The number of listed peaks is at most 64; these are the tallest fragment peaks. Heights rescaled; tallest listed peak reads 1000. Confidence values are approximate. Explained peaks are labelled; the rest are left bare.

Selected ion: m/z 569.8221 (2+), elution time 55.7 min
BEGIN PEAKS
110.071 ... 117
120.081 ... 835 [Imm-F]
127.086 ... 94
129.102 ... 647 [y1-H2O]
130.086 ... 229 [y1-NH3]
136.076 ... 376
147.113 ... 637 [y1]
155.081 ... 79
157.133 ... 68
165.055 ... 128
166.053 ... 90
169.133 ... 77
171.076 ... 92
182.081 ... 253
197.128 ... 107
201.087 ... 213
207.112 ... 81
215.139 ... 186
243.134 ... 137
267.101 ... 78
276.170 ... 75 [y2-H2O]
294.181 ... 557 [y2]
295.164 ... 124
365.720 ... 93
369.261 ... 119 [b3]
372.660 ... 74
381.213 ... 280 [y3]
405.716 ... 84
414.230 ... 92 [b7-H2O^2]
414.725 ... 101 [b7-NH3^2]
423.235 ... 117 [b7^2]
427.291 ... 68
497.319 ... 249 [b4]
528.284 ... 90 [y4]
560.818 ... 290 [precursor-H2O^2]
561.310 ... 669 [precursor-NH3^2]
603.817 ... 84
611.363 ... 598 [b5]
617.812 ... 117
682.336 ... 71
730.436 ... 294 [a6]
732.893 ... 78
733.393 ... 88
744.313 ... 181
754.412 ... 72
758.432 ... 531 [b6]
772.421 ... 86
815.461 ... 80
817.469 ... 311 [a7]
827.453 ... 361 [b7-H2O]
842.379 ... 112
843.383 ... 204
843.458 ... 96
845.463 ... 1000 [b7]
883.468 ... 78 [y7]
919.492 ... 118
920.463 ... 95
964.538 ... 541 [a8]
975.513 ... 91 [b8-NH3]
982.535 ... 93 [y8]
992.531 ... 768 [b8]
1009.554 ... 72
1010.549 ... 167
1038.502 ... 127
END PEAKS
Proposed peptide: RVLQNFSFK, high, 99%
Chemical formula: C53H83N15O13; Monoisotopic mass: 1137.6295 Da; Precursor mass error: +0.1 ppm; Intensity explained: 68%; Backbone bonds with an ion: 8 of 8; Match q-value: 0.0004; Measured neutral mass: 1137.630 Da; Residues the ladder does not order: none

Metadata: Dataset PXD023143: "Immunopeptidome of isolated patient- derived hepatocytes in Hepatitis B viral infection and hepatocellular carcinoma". Organism of origin: Homo sapiens. Proteolytic digestion was not part of the sample preparation. Acquisition: HCD on Orbitrap Fusion Lumos.